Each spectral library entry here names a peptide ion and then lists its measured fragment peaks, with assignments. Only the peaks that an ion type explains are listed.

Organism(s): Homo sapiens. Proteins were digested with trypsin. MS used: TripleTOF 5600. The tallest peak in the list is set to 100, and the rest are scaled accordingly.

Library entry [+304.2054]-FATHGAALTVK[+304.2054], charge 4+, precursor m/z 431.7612
110.071 40 imm. H
167.091 4 int. HG-CO
195.088 8 int. HG
305.208 32 cleaved tag
424.280 5 a1
451.312 100 y1
452.279 25 b1
523.312 19 b2
537.294 5 b8^2+
550.381 8 y2
596.363 4 a3
606.355 22 b3-H2O
624.361 23 b3
743.415 7 b4-H2O
761.422 16 b4
818.447 38 b5
889.484 38 b6
960.521 38 b7
1156.641 16 b9-H2O
Certainty: 99%